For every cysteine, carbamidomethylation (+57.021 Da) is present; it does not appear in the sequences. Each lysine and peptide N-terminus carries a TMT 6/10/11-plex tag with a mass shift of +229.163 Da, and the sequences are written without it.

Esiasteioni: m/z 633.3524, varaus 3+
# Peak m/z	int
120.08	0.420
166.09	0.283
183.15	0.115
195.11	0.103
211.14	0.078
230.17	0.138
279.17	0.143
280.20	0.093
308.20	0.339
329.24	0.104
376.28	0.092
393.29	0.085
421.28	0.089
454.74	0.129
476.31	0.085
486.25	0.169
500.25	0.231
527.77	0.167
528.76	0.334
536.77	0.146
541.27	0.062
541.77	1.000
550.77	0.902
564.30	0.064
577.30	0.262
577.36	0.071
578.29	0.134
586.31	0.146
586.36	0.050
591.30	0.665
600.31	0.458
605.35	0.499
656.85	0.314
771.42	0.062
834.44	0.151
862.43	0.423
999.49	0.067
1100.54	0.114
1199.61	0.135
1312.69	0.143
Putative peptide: VFEPCHTVIPPLLF
Probability: 99%
PTMs: only the fixed ones; Formula: C89[13C]4H141N18[15N]O21S; Calculated mass: 1897.0375 Da; Explained intensity: 79%; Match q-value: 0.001; Protein match: Mucin-5AC (MUC5AC, P98088); Organism: Homo sapiens; Neutral mass: 1897.035 Da; Peptide ends: one end was not made by the enzyme
Ion assignments: 120.08 is imm(F), 166.09 is y1, 183.15 is int IP-CO, 195.11 is int PP, 211.14 is int IP, 230.17 is cleaved tag, 279.17 is y2, 308.20 is int IPP, 329.24 is b1, 421.28 is int IPPL, 476.31 is b2, 500.25 is b6^2, 541.77 is b7-H2O^2, 550.77 is b7^2, 577.36 is a3, 586.36 is y5, 591.30 is b8-H2O^2, 600.31 is b8^2, 605.35 is b3, 656.85 is b9^2, 834.44 is a5, 862.43 is b5, 999.49 is b6, 1100.54 is b7, 1199.61 is b8, 1312.69 is b9

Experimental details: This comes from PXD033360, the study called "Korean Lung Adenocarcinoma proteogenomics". Derived from Homo sapiens. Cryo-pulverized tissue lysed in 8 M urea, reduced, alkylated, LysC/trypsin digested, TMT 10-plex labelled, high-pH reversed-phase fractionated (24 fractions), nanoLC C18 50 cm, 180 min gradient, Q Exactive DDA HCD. The sample: material: lung tissue; clinical group: never-smoker lung adenocarcinoma without EGFR or ALK alteration; extract: tryptic peptides, high-pH reversed-phase fraction, global proteome; fraction: 18. Enzyme: trypsin. Instrument: Q Exactive (fragmentation by HCD).